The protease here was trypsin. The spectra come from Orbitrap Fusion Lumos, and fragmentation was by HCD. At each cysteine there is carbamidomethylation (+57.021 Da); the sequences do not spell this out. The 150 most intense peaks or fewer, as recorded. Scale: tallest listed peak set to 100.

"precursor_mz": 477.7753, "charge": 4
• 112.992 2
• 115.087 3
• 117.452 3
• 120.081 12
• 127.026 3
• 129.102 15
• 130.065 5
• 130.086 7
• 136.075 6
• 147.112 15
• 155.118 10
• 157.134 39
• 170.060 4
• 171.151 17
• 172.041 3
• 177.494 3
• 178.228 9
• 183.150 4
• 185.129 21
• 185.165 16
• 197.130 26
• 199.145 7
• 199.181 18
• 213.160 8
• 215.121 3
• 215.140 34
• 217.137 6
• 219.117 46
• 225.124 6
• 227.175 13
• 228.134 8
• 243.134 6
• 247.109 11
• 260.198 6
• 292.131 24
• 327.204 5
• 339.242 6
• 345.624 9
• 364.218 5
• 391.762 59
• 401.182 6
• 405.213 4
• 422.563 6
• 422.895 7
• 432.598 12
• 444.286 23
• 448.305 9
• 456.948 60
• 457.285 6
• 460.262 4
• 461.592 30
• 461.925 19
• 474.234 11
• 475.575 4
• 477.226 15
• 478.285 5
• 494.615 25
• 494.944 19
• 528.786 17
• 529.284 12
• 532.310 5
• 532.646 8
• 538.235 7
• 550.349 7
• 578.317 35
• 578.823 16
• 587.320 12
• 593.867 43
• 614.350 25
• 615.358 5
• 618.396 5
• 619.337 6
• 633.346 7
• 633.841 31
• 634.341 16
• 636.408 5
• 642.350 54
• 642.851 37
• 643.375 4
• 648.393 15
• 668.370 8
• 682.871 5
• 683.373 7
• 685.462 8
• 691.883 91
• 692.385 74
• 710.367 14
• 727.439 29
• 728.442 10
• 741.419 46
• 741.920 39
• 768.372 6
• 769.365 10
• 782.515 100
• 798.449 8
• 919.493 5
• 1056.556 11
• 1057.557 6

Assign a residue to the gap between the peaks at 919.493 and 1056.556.
The difference is 137.063, which corresponds to histidine (H), residue mass 137.059.

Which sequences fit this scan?
* ELALVVQVHNRPEYLK, 99%

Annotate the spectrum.
129.10 → y1-18
130.09 → y1-17
136.08 → imm. Y
147.11 → y1
215.14 → a2
225.12 → b2-18
243.13 → b2
260.20 → y2
327.20 → internal VVQ
461.59 → y11^3
461.93 → y11^3 iso1
494.62 → y12^3
528.79 → y8^2
529.28 → y8^2 iso1
532.31 → y13^3
532.65 → y13^3 iso1
578.32 → y9^2
578.82 → y9^2 iso1
633.35 → y10-18^2
633.84 → y10-17^2
634.34 → y10-17^2 iso1
642.35 → y10^2
642.85 → y10^2 iso1
682.87 → y11-18^2
683.37 → y11-17^2
691.88 → y11^2
692.39 → y11^2 iso1
741.42 → y12^2
741.92 → y12^2 iso1
919.49 → y7
1056.56 → y8
1057.56 → y8 iso1
Probably co-isolated: M(ox)VSGFIPLKPTVK (3+, m/z 478.28): y4 444.29, b5 538.24, y6 685.46, y7 782.52